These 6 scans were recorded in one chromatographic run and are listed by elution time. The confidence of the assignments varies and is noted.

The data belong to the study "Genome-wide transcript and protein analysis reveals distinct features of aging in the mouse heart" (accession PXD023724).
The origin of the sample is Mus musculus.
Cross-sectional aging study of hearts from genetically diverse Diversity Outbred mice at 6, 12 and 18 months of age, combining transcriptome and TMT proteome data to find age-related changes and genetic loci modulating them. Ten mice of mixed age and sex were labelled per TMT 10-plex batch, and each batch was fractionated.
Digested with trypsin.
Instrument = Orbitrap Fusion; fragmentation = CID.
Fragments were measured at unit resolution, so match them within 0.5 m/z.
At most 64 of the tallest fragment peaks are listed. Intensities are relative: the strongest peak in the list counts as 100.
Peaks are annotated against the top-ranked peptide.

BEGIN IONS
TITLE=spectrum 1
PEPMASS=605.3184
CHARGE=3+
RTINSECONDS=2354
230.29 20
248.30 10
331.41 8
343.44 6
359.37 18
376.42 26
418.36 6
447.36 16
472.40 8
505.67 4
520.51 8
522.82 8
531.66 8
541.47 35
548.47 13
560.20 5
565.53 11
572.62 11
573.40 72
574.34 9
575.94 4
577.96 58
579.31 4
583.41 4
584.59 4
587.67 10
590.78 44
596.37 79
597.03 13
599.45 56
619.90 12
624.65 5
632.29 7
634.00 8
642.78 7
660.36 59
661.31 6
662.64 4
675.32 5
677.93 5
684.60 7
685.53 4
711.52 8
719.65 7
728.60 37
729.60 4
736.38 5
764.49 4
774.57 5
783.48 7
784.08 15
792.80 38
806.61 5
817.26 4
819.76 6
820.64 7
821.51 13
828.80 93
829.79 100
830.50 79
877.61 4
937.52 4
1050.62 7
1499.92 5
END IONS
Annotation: none
Rank 1: no reliable match

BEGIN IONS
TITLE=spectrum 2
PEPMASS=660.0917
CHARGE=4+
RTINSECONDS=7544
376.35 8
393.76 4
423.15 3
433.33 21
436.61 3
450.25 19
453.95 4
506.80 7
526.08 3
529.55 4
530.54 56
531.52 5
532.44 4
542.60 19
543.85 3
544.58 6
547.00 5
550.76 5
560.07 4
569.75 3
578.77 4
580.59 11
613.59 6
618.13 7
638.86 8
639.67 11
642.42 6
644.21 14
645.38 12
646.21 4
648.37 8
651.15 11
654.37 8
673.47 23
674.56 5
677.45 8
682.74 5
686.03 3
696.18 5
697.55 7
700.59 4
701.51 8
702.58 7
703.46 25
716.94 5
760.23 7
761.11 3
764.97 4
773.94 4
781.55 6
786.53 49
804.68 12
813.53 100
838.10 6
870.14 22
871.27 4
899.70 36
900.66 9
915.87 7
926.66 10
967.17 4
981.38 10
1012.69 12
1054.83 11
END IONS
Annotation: none
Rank 1: no reliable match

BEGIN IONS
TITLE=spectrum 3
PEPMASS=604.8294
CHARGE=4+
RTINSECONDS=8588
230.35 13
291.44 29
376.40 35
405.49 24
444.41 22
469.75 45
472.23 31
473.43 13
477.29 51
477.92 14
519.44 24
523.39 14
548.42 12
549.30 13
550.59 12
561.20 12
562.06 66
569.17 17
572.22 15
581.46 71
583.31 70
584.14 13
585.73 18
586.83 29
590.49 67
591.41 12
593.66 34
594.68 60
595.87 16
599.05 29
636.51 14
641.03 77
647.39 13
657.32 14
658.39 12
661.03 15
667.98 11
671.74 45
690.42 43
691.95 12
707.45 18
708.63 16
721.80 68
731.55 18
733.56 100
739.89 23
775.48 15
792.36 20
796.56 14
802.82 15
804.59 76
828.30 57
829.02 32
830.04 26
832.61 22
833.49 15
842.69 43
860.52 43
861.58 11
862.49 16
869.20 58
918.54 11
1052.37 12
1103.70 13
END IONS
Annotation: none
Rank 1: unknown

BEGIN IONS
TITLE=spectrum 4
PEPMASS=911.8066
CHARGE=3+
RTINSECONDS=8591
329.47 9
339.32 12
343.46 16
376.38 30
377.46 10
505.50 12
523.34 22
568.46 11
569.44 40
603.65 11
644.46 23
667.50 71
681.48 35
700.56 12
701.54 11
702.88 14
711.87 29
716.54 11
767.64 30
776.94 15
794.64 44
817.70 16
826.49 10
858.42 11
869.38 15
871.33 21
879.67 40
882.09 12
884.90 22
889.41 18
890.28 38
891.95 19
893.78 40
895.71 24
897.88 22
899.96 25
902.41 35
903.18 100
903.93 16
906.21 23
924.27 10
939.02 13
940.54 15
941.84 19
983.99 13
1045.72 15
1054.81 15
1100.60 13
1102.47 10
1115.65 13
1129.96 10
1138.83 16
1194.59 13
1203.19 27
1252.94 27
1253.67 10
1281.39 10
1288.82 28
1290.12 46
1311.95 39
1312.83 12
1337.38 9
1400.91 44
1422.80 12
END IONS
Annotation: y_1+ +K[TMT6plex] 376.38, y_2+ +F 523.34, y_4+ +PF 767.64, y_6+ +SS 941.84, y_7+ +L 1054.81, y_10+ +GSL 1311.95, y_13++ +GQD[Cation:Na] 817.70, y_15++ +GV 895.71, y_16++ +S 939.02, y_18++ +VN 1045.72, y_20++ +GE 1138.83, y_21++ +E 1203.19, b_1+ +[TMT6plex]-V 329.47, b_4+ +EGE 644.46, b_9+ 1100.60, b_12+ +GQD[Cation:Na] 1422.80, b_12++ 711.87, b_17++ 940.54, b_18++ +S 983.99, y_2-H2O+ 505.50, precursor-H2O+++ 906.21, y_1+ 13C 377.46, y_10+ 13C 1312.83
Rank 1: [TMT6plex]-VEGEVNSGVGQDGSLLSSPFFK[TMT6plex] with a sodium ion in place of a proton (+21.982 Da); the site is not settled
Conf.: fairly high, 90%

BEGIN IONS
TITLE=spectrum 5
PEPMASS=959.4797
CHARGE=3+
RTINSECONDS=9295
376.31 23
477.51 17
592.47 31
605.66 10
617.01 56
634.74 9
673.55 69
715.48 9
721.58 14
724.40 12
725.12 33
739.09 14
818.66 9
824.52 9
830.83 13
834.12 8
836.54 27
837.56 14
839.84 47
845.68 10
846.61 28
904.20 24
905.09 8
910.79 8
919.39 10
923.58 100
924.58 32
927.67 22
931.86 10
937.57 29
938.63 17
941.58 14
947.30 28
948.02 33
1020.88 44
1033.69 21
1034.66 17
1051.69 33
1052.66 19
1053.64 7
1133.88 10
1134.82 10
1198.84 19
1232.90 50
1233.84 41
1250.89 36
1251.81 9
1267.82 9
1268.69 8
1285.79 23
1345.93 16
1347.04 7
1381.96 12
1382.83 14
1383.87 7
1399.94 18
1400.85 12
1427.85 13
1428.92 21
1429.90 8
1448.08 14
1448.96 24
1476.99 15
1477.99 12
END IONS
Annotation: y_1+ +K[TMT6plex] 376.31, y_2+ +T 477.51, y_3+ +D 592.47, y_4+ +E 721.58, y_5+ +D 836.54, y_6+ +T 937.57, y_7+ +N 1051.69, y_8+ +F 1198.84, y_9+ +S 1285.79, b_5+ 824.52, b_6+ +V 923.58, b_9+ +PLV 1232.90, b_9++ 617.01, b_10+ +L 1345.93, b_10++ 673.55, b_11+ +M 1476.99, b_11++ 739.09, b_13++ +N[Deamidated]S 839.84, y_5+ 13C 837.56, b_6+ 13C 924.58, y_6+ 13C 938.63, y_7+ 13C 1052.66, b_9+ 13C 1233.84, b_10+ 13C 1347.04, b_11+ 13C 1477.99
Rank 1: [TMT6plex]-TYNTDVPLVLMN[Deamidated]SFNTDEDTK[TMT6plex]
Conf.: medium, 70%
Competing matches: [TMT6plex]-TYN[Deamidated]TDVPLVLMNSFNTDEDTK[TMT6plex] (very low, 10%); another sequence or form (very low, 20%)
The site of the modification is ambiguous.

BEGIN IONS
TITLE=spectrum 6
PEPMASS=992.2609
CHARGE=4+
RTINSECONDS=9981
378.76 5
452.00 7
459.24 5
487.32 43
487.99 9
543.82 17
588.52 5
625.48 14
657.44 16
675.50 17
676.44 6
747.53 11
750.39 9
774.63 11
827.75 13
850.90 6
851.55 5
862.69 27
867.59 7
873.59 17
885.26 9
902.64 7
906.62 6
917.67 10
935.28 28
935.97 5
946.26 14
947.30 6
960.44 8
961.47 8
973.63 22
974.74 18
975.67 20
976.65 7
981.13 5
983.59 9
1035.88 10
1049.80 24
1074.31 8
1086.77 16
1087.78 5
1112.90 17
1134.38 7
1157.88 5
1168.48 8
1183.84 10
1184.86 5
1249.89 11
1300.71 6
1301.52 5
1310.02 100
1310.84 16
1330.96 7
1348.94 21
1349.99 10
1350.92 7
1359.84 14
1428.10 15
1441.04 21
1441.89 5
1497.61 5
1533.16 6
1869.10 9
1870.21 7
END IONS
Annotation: y_7+ 747.53, y_8+ +D 862.69, y_9+ +L 975.67, y_10+ +H 1112.90, y_11+ +A 1183.84, y_18+ 1869.10, y_18++ 935.28, y_22++ 1168.48, y_25++ +PAD 1310.02, y_25+++ 873.59, y_26+++ +V 906.62, y_27++ +Y 1441.04, y_28++ +I 1497.61, b_3+ +[TMT6plex]-GSI 487.32, b_4+ +T 588.52, b_5+ +S 675.50, b_6+ +V 774.63, b_7+ +Q 902.64, b_7++ 452.00, b_8+ +A 973.63, b_9+ +I 1086.77, b_10+ +Y 1249.89, b_10++ 625.48, b_11+ +V 1348.94, b_15++ 885.26, b_18++ +LTD 1049.80, b_26++ 1428.10, y_25-H2O++ 1300.71, b_5-H2O+ 657.44, y_9+ 13C 976.65, b_9+ 13C 1087.78, y_11+ 13C 1184.86, b_11+ 13C 1349.99, y_18+ 13C 1870.21
Rank 1: [TMT6plex]-GSITSVQAIYVPADDLTDPAPATTFAHLDATTVLSR plus a sodium ion in place of a proton (+21.982 Da), site not determined
Conf.: fairly high, 90%